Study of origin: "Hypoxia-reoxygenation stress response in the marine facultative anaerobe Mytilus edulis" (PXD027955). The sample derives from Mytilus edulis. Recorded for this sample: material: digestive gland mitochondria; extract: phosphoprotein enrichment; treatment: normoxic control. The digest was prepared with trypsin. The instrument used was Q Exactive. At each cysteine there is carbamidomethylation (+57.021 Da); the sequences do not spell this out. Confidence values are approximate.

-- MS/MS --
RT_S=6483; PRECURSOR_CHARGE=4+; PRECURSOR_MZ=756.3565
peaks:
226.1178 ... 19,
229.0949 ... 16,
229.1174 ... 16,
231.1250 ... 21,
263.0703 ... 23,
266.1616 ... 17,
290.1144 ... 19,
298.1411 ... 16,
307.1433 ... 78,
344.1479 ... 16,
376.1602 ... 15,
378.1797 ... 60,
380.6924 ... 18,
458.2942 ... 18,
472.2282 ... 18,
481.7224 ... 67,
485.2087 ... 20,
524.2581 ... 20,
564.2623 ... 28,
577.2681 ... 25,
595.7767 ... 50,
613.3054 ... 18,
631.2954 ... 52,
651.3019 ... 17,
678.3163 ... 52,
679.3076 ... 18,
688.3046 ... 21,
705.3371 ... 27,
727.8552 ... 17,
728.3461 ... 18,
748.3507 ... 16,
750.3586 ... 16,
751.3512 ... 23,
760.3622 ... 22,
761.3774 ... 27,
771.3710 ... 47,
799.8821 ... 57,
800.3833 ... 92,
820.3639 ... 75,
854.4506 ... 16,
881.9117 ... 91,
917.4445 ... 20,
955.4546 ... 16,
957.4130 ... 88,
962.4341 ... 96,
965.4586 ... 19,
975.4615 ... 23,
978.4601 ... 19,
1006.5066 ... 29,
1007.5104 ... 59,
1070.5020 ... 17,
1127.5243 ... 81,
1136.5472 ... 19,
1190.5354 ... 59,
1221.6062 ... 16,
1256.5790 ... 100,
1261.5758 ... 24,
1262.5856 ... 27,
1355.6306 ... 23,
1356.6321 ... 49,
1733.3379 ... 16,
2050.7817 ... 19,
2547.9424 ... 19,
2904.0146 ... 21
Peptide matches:
1. KHEAFFSDLDAYGSVVEGLHDQAQACK, 99%
Molecular formula: C132H196N36O44S
Calculated monoisotopic mass: 3021.3927 Da
Matched intensity: 62%
Bonds covered: 19 of 26
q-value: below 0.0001
Observed mass: 3021.397 Da
Labelled peaks:
  1256.5790 y11
  962.4341 b8
  800.3833 y15 2+ iso1
  957.4130 y8
  1127.5243 y10
  307.1433 y2
  820.3639 y7
  481.7224 b8 2+
  378.1797 y3
  1190.5354 b10
  799.8821 y15 2+
  631.2954 b11 2+
  678.3163 y12 2+
  595.7767 b10 2+
  771.3710 y14 2+
  564.2623 y10 2+
  705.3371 y6
  1262.5856 b11 iso1
  577.2681 y5
  1261.5758 b11
  1355.6306 y12
  688.3046 y6-NH3
  290.1144 y2-NH3
  380.6924 b6 2+
  613.3054 b5
  266.1616 b2
  727.8552 y13 2+
  1070.5020 y9
  229.1174 internal DL